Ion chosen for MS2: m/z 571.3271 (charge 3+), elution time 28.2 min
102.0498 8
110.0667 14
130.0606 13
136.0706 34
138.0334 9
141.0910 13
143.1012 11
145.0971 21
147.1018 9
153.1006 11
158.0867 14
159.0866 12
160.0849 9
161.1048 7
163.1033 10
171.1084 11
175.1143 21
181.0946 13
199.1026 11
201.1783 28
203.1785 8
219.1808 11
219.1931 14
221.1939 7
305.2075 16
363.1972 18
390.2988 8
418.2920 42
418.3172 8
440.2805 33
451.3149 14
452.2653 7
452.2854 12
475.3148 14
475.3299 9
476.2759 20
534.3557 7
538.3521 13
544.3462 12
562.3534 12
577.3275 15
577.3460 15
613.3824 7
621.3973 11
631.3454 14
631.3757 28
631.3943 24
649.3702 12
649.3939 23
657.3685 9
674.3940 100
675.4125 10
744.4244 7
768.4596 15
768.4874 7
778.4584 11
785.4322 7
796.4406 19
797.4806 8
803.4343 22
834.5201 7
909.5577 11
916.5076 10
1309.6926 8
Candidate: (itraq8)-LGSSFLEPTISTR
How sure: 50%
Other candidates: (itraq8)-IGSSFLEPTISTR, 50%
These differ only by I and L, which have the same mass.
Observed mass: 1710.959 Da
Labelled peaks (best match): 363.1972 is y3, 476.2759 is y4, 577.3275 is y5, 674.3940 is y6, 803.4343 is y7, 916.5076 is y8, 418.2920 is b1, 475.3148 is b2, 562.3534 is b3, 649.3939 is b4, 796.4406 is b5, 657.3685 is y6-NH3, 544.3462 is b3-H2O, 631.3757 is b4-H2O, 390.2988 is a1, 534.3557 is a3

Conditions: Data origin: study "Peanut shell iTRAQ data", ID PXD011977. The sample was taken from Arachis hypogaea. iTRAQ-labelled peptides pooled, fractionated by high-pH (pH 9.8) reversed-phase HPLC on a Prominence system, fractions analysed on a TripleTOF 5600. Recorded for this sample: run type: fraction series; material: shell; extract: high-pH reversed-phase peptide fraction; itraq channels: mixed treatment conditions. Proteins were subjected to digestion with trypsin. Mass spectrometer used: TripleTOF 5600.